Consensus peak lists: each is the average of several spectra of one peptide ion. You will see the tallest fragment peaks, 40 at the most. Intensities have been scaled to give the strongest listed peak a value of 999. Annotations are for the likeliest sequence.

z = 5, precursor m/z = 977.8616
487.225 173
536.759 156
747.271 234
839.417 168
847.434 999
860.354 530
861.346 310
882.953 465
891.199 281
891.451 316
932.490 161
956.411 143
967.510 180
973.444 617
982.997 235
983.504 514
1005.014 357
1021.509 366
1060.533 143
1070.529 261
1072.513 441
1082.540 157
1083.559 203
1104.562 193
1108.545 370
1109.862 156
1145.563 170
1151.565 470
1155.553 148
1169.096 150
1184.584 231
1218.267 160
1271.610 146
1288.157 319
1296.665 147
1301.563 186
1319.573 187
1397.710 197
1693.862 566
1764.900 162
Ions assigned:
y6+ 839.417
y7+ +K 967.510
y8+ +D 1082.540
y10+ +LT 1296.665
y11+ +T 1397.710
y14+ +PAQ 1693.862
y14++ 847.434
y15+ +A 1764.900
y15++ 882.953
y16++ +V 932.490
y21++ 1169.096
y23++ +HT 1288.157
y28+++ 1021.509
y29+++ +F 1070.529
b6+ 747.271
b7+ +I 860.354
b8+ +I 973.444
b8++ 487.225
b9+ +V 1072.513
b9++ 536.759
b11+ +C[Carbamidomethyl]S 1319.573
b8-NH3+ 956.411
b11-H2O+ 1301.563
b7+ isotope 861.346
y8+ isotope 1083.559
Peptide matches:
- DKNDNC[Carbamidomethyl]IIVC[Carbamidomethyl]SIEN[Deamidated]FDAMGIHTGDSITVAPAQTLTDKEYQIMR, highly likely
Modifications: carbamidomethylation on C6, carbamidomethylation on C10 and deamidation on N14 | Formula: C206H330N56O73S4 | Bond coverage: 17 of 42 | Order not shown by the fragments: D1-C6, C10-S11, I12-N14, D16-I20, H21-T22, G23-T27, P30-Q32, L34-T35, E38-R43

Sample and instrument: Sample: Escherichia coli. The technique used to fragment the peptides was HCD.